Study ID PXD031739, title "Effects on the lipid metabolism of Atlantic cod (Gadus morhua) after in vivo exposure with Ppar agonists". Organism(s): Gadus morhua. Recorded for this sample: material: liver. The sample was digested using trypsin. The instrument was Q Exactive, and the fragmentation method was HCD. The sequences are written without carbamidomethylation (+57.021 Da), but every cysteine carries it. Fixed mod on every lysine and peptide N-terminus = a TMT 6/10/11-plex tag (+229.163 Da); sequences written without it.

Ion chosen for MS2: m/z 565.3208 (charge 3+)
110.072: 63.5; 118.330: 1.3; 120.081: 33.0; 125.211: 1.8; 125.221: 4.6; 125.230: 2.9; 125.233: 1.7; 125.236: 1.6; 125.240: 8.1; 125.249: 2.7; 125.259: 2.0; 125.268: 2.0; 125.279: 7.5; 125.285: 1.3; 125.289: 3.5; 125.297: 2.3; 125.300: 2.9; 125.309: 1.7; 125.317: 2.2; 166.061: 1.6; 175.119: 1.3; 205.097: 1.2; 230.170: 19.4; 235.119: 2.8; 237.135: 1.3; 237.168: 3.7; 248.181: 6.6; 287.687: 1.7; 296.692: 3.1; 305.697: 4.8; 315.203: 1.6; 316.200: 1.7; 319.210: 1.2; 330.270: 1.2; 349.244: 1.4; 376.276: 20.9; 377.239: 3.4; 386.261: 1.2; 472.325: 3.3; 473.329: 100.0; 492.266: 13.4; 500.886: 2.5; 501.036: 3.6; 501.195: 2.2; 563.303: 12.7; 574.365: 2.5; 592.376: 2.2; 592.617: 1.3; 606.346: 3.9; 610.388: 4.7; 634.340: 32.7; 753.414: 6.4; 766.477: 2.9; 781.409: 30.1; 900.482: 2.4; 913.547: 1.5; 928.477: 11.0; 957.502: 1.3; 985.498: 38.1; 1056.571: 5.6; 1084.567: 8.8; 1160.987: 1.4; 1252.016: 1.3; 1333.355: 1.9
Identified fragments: 376.276 -> y1+, 473.329 -> y2+, 237.168 -> y2++, 610.388 -> y3+, 305.697 -> y3++, 766.477 -> y5+, 913.547 -> y6+, 377.239 -> b1+, 492.266 -> b2+, 563.303 -> b3+, 634.340 -> b4+, 781.409 -> b5+, 928.477 -> b6+, 985.498 -> b7+, 1084.567 -> b8+, 592.376 -> y3-H2O+, 349.244 -> a1+, 606.346 -> a4+, 753.414 -> a5+, 900.482 -> a6+, 957.502 -> a7+, 1056.571 -> a8+, 205.097 -> int. FG, 235.119 -> int. HP, 237.135 -> int. VH, 110.072 -> imm H, 120.081 -> imm F, 230.170 -> cleaved tag
Candidates, best first:
1. FDAAFFGVHPK [very strong]
Calculated monoisotopic mass: 1692.9394 Da | Precursor error: +0.7 ppm | Share of listed intensity explained: 83%